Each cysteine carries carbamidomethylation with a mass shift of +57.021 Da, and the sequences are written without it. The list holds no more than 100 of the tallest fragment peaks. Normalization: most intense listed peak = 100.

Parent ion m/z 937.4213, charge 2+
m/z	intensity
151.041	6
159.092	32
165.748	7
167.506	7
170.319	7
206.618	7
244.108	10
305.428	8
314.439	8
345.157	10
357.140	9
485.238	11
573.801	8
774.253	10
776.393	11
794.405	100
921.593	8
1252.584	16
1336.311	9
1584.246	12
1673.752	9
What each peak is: 794.405 y7 | 1252.584 y12 | 345.157 b3 | 776.393 y7-H2O | 244.108 internal GW | 357.140 internal DPGS | 485.238 internal PGSDK | 159.092 Imm-W
Peptide call: TGWNYGNTADPGSDKYK [weak]
Neutral mass: 1872.828 Da

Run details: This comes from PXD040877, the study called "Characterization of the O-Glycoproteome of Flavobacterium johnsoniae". Sample source (organism): Flavobacterium johnsoniae UW101. Experimental condition: strain: UW101; extract: SDS-PAGE gel bands, trypsin digest. Proteins were proteolysed with trypsin. The instrument in this experiment was Orbitrap Fusion Lumos.